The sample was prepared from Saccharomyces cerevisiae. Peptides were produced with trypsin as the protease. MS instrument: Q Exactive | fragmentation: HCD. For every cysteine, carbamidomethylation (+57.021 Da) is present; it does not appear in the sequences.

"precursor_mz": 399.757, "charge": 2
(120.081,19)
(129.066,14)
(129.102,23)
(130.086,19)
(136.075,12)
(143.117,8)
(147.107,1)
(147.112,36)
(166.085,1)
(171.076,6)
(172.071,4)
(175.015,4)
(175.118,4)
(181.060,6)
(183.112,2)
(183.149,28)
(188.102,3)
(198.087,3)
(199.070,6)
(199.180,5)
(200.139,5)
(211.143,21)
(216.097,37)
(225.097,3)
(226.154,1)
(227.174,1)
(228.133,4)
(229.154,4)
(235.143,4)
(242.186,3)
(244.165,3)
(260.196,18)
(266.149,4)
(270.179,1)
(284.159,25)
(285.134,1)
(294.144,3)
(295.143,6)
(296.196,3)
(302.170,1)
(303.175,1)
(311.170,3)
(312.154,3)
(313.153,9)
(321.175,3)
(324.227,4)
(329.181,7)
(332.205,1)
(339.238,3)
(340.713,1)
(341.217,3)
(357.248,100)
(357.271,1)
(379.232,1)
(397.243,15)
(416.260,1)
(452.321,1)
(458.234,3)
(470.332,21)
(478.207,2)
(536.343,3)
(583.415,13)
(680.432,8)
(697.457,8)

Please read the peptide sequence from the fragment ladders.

Precursor m/z 399.757 at 2+ works out to 797.499 Da neutral mass.

In the y series, reading runs from the C-terminus and begins at water plus a proton (19.018):
y1 147.112: +128.094 = K
y2 260.196: +113.084 = L/I
y3 357.248: +97.052 = P
y4 470.332: +113.084 = L/I
y5 583.415: +113.083 = L/I
y6 697.457: +114.042 = N
The last y ion falls 101.05 short of MH+, which corresponds to T

With a proton (1.007) as the starting point, the b ladder from the N-terminus reads:
b2 216.097: +215.090 = perhaps N + T, or Q + S (order unknown)
b3 329.181: +113.084 = L/I

Record: peptide TNLLPLK, matched; mass 797.501 Da, calculated. The masses do not tell L from I, so that choice is not read from the ladders.

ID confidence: high
What each peak is: {"129.102": "y1-H2O", "130.086": "y1-NH3", "147.112": "y1", "183.149": "int(LP-CO)", "188.102": "a2", "198.087": "b2-H2O", "199.070": "b2-NH3", "199.180": "int(LL-CO)", "200.139": "int(NL-CO)", "211.143": "int(LP)", "216.097": "b2", "227.174": "int(LL)", "228.133": "int(NL)", "242.186": "y2-H2O", "260.196": "y2", "311.170": "b3-H2O", "312.154": "b3-NH3", "324.227": "int(LLP)", "329.181": "b3", "339.238": "y3-H2O", "341.217": "int(NLL)", "357.248": "y3", "452.321": "y4-H2O", "470.332": "y4", "583.415": "y5", "680.432": "y6-NH3", "697.457": "y6"}